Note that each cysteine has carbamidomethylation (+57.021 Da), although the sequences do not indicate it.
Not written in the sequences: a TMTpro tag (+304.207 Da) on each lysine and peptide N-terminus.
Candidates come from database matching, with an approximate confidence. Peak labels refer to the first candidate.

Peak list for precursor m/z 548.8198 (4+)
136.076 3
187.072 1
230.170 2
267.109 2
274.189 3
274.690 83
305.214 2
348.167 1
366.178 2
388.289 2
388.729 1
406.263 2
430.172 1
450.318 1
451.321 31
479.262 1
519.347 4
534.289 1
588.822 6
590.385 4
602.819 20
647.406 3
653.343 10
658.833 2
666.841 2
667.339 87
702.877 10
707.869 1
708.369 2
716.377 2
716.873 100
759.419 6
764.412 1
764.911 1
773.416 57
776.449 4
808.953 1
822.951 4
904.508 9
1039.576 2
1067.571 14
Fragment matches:
ion	m/z
y1	451.321
y2++	274.690
b1	406.263
b2	519.347
b3	590.385
b4	647.406
b5	776.449
b6	904.508
b7	1067.571
b8++	602.819
b9++	667.339
b10++	716.873
b11++	773.416
b12++	822.951
b9-NH3++	658.833
b10-H2O++	707.869
b11-H2O++	764.412
b11-NH3++	764.911
a7	1039.576
internal-GE	187.072
internal-HE	267.109
internal-HEV-H2O	348.167
internal-HEV	366.178
internal-YHE	430.172
internal-HEVL	479.262
imm. Y	136.076
tag ion	305.214
b10-H2O++ isotope	708.369
ID: TLAGEQYHEVLVPK
Match confidence: confident, 99%
Formula: C88[13C]14H164N20[15N]4O28 | Monoisotopic mass: 2191.2498 Da | Intensity explained: 90% | Bonds covered: 13 of 13 | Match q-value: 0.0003 | Protein: Tenascin-R (Tnr, Q8BYI9) | Precursor neutral mass: 2191.250 Da | Specificity: one end was not made by the enzyme

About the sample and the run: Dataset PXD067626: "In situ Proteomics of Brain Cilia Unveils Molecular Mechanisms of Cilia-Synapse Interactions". The sample was prepared from Mus musculus. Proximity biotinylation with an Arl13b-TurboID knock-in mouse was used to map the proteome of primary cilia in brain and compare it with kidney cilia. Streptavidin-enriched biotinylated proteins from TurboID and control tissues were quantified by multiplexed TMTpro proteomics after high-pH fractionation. Experimental condition: extract: streptavidin-enriched biotinylated proteins; fraction: fraction 6. Proteolysis was carried out with trypsin. Ion dissociation was performed by HCD.